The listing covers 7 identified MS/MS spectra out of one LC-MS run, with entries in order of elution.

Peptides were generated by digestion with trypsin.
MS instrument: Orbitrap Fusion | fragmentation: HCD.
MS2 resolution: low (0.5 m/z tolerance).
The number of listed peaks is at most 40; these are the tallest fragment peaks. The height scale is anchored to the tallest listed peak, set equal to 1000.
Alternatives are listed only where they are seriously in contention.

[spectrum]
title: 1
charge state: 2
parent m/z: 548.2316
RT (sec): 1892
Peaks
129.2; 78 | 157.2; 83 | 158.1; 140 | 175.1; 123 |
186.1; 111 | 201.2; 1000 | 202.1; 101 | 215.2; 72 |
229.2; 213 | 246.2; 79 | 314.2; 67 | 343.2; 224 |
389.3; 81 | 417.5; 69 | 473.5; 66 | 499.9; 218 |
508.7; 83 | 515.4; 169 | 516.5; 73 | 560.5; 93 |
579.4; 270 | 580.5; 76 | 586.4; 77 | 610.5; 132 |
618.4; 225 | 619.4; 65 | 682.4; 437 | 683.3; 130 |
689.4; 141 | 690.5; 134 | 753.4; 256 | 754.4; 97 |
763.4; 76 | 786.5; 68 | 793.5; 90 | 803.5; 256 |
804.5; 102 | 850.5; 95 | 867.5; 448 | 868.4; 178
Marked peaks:
mz,ion
201.2,a2
867.5,y8
682.4,y6
579.4,y5
753.4,y7
343.2,b3
229.2,b2
868.4,y8 M+1
158.1,y1-NH3
683.3,y6 M+1
175.1,y1
754.4,y7 M+1
850.5,b8
157.2,y1-H2O
246.2,y2
580.5,y5 M+1
Best match: DINACGEM[+15.9949]AR
Certainty: very likely
Next best: none

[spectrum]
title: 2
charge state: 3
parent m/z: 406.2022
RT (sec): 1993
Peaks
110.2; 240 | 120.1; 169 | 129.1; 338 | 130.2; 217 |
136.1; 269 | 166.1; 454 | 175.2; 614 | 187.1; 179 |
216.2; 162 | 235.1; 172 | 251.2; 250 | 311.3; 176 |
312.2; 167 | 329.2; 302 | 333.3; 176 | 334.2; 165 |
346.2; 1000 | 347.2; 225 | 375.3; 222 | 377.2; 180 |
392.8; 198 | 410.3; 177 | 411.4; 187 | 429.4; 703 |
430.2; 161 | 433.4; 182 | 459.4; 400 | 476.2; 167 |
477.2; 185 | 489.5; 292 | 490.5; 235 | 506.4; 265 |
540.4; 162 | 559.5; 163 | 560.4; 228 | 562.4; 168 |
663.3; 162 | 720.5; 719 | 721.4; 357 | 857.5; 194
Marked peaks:
mz,ion
346.2,y3
720.5,y7
429.4,y8^2
175.2,y1
459.4,y4
721.4,y7 M+1
329.2,b6^2
110.2,H immonium
560.4,y5
857.5,y8
559.5,y10^2
663.3,y6
Best match: VM[+15.9949]LHGCTIGNR
Certainty: very likely
Next best: none

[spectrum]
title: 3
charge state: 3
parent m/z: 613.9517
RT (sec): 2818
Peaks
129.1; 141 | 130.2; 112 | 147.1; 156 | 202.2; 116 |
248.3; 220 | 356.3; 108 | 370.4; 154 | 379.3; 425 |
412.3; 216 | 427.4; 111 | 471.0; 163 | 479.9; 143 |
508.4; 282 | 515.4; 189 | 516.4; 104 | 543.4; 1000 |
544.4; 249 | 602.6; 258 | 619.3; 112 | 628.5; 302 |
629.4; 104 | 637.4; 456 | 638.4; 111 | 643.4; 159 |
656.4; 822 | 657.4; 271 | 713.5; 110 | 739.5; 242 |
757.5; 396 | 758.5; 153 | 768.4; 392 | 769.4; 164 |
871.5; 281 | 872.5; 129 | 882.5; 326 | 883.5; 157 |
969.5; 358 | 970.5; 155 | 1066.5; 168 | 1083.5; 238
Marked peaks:
mz,ion
543.4,b5
656.4,b6
637.4,y5
379.3,y3
757.5,b7
768.4,y6
969.5,y8
882.5,y7
628.5,a6
508.4,y4
871.5,b8
657.4,b6 M+1
602.6,b11^2
544.4,b5 M+1
739.5,b7-H2O
1083.5,y9
248.3,y2
412.3,b4
515.4,a5
1066.5,y9-NH3
769.4,y6 M+1
471.0,b9-H2O^2
883.5,y7 M+1
147.1,y1
970.5,y8 M+1
758.5,b7 M+1
479.9,b9^2
129.1,y1-H2O or a1
872.5,b8 M+1
619.3,y5-H2O
427.4,b8-H2O^2
Best match: RPTGMLTNSNMEEMTK
Certainty: near certain
Next best: none
Modified residues: none; Calculated mass: 1838.8325 Da; Error: +0.4 ppm; Explained intensity: 89%

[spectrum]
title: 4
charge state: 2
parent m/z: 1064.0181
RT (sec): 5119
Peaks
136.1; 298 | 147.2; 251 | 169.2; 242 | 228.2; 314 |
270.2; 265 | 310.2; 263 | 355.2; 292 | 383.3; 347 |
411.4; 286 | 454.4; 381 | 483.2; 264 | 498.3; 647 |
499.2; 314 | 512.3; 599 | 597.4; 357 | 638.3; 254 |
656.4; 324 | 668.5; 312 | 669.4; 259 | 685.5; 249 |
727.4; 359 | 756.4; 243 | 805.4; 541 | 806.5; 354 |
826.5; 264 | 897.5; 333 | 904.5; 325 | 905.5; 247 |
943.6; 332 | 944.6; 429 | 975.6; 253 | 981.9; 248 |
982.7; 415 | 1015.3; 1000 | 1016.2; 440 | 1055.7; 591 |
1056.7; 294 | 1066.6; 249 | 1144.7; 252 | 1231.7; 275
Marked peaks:
mz,ion
512.3,y4
454.4,a5
727.4,a8
597.4,b6
897.5,b10
943.6,y9
668.5,y6
136.1,Y immonium
1056.7,y10
411.4,y3
826.5,b9
310.2,y2
147.2,y1
169.2,a2
Best match: VPDGLDSAAASSITCAGVTTYK
Certainty: very likely
Next best: none

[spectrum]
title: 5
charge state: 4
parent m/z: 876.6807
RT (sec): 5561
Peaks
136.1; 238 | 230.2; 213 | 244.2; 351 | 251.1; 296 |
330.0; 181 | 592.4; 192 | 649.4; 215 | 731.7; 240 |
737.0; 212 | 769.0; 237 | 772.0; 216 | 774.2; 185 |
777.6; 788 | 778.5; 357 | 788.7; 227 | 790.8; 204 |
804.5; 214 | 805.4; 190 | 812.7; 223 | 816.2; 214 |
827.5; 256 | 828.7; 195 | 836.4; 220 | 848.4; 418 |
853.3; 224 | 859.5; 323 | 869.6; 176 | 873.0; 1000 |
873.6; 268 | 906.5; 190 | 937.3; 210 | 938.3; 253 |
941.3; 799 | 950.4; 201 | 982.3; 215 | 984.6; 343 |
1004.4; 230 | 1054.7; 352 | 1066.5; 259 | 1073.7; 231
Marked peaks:
mz,ion
873.0,y26^3
941.3,y19^2
1054.7,b20^2 or y9
244.2,a2
984.6,y20^2
769.0,b13^2
788.7,y7
812.7,b14^2
816.2,y24^3
Best match: DRPEQDFLGIEVHSPGVGACLASAHEEGLSNLR
Certainty: very likely
Next best: none

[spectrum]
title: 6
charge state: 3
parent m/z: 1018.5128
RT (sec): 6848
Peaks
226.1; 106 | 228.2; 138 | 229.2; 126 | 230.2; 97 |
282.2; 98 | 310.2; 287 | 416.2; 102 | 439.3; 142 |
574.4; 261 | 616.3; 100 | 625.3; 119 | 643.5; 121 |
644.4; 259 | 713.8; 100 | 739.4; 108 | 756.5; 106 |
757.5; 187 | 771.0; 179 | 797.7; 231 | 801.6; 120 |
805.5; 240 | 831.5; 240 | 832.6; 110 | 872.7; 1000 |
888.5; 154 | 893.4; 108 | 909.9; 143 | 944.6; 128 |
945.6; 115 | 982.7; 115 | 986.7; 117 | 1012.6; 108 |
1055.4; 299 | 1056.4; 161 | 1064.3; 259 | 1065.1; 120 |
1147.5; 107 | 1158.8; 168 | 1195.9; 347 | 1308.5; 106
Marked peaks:
mz,ion
872.7,y26^3
1195.9,y23^2
1055.4,y20^2 or b21^2
310.2,b3
574.4,y5
831.5,y8
797.7,y23^3
888.5,b18-H2O^2
439.3,b4
944.6,y9
801.6,y15^2
986.7,y19^2
832.6,y8 M+1
1012.6,prec-H2O^3
1147.5,b23^2 or y22^2
1308.5,y26^2
416.2,y3 or y8^2
282.2,a3
Best match: (pyro)-QVVEPGAPALHAIADHFGANMIAADGTLQR
Certainty: very likely
Next best: none
Modified residues: cyclisation to pyroglutamate on the N-terminus; Calculated mass: 3052.5189 Da; Error: -0.8 ppm; Explained intensity: 55%

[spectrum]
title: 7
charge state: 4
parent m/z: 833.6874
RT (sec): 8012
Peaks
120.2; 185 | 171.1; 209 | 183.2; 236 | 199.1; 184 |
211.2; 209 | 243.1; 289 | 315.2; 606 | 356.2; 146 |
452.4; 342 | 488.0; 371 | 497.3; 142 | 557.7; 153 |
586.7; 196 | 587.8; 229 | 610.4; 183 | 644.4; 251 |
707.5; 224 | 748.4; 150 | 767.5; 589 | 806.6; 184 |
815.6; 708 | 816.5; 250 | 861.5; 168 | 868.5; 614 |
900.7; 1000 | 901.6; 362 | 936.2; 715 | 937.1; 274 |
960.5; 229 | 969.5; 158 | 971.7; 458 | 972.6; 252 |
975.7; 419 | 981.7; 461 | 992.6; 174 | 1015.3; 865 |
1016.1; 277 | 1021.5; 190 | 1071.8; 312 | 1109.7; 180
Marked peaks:
mz,ion
900.7,y16^2 or b20^2
1015.3,y19^2
936.2,y17^2
815.6,y14^2
315.2,y3
971.7,y18^2
1071.8,y20^2
587.8,y10^2
171.1,a2
120.2,F immonium
199.1,b2
992.6,b22-H2O^2
Best match: VVPLPGPCAAITALSAAGLPSDRFCYEGFLPAK
Certainty: very likely
Next best: none